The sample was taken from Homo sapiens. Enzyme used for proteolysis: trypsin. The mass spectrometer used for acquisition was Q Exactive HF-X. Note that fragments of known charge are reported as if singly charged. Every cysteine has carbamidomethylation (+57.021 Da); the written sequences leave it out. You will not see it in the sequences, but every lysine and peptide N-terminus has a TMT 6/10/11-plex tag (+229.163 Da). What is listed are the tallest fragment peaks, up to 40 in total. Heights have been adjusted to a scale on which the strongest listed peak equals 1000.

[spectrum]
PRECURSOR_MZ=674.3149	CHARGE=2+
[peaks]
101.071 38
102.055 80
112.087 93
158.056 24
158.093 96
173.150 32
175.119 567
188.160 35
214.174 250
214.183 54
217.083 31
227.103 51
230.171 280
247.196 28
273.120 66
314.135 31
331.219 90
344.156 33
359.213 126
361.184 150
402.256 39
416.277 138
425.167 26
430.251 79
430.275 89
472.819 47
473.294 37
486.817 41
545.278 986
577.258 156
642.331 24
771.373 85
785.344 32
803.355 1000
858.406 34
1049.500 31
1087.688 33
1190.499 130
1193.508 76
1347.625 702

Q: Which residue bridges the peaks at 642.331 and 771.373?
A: The two peaks differ by 129.042; this matches glutamate (E), residue mass 129.043.

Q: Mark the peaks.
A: 102.06 -> imm. E | 112.09 -> imm. R-NH3 | 158.09 -> y1-NH3+ | 175.12 -> y1+ | 217.08 -> int. ES | 227.10 -> int. PE | 230.17 -> tag ion | 273.12 -> y2-NH3+ | 314.14 -> int. PES | 331.22 -> a1+ | 344.16 -> y3-NH3+ | 359.21 -> b1+ | 361.18 -> y3+ | 402.26 -> a2+ | 430.25 -> b2+ | 545.28 -> b3+ | 577.26 -> y5+ | 642.33 -> b4+ | 771.37 -> b5+ | 785.34 -> y7-H2O+ | 803.36 -> y7+ | 858.41 -> b6+ | 1347.63 -> parent+

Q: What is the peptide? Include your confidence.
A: EADPESEADR
Match probability: 0.99
Next best: -

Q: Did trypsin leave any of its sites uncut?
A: No.